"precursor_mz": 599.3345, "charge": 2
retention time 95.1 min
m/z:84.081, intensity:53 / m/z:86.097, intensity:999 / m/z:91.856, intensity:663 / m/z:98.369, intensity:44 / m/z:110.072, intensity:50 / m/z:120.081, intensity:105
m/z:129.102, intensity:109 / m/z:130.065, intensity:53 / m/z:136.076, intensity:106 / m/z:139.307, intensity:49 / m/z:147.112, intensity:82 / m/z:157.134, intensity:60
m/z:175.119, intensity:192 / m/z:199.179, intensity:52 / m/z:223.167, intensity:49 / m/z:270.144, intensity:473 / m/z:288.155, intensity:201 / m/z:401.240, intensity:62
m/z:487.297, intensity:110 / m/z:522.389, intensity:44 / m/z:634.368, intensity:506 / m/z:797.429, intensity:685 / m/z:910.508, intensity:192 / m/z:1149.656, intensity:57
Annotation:
y1 +R 175.119
y4 +LQA 487.297
y5 +F 634.368
y6 +Y 797.429
y7 +L 910.508
b3 +SSL 288.155
b4 +L 401.240
b3-H2O 270.144
immonium L/I 86.097
immonium F 120.081
immonium Y 136.076
Top candidate: SSLLYFLQAR
Conf.: 99%
Lower-ranked matches: none found
PTMs: none | Chemical formula: C56H88N14O15 | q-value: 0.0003 | Source protein: HDA1 complex subunit 2 (HDA2, Q06629) | Location: 333-342 | Species: Saccharomyces cerevisiae | Stretches of unproven order: S1-L3, L7-A9

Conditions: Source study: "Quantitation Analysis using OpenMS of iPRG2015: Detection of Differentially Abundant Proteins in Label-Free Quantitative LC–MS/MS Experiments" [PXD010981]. The biological source of the sample is Saccharomyces cerevisiae. Experimental condition: strain: S288c (ATCC 204508); material: tryptic digest of whole cells with spiked-in protein digests; spike-in mixture: sample 1. The digest was prepared with trypsin. MS2 spectra: HCD, acquired on Q Exactive.